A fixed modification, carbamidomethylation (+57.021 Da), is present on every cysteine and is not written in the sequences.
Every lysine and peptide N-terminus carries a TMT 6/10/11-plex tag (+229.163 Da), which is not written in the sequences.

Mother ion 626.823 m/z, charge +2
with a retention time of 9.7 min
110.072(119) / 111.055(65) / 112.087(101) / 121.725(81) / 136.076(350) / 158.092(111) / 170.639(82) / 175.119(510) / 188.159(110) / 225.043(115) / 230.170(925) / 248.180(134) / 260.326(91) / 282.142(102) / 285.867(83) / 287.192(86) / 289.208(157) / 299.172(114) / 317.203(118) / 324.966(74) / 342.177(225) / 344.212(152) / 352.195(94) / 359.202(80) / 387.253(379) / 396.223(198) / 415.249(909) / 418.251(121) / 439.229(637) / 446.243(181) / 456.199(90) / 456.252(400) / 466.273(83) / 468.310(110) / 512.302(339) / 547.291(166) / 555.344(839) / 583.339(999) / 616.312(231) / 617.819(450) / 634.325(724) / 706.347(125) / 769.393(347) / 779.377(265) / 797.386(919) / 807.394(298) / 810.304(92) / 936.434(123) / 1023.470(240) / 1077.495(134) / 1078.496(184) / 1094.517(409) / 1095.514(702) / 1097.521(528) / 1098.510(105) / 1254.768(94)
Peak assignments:
mz,ion
175.119,y1
359.202,y3
456.252,y4
706.347,y6
807.394,y7
936.434,y8
317.203,b1
446.243,b2
547.291,b3
634.325,b4
797.386,b5
158.092,y1-NH3
342.177,y3-NH3
439.229,y4-NH3
616.312,b4-H2O
779.377,b5-H2O
289.208,a1
418.251,a2
769.393,a5
617.819,p-H2O 2+
282.142,PPS internal
112.087,immonium R-NH3
136.076,immonium Y
230.170,tag ion
Assignment: SETSYPPSR
Estimated confidence: 0.99
Close rivals: none in contention
Theoretical neutral mass: 1251.6298 Da; Explained intensity: 49%; Taxon: Gallus gallus; Neutral mass: 1251.631 Da

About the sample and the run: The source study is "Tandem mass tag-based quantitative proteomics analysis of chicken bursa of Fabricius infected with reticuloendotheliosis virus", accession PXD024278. Sample from Gallus gallus. Bursa ground in liquid nitrogen, TCA/acetone precipitation, SDS lysis, trypsin digestion, TMT labelling and pooling, high-pH reversed-phase fractionation into 6 fractions; nanoLC (EASY-nLC 1000) Q Exactive Plus DDA. Sample details: strain: specific-pathogen-free chicken; material: bursa of Fabricius; fraction: 5. Enzyme used for proteolysis: trypsin. Instrument: Q Exactive Plus; fragmentation: HCD.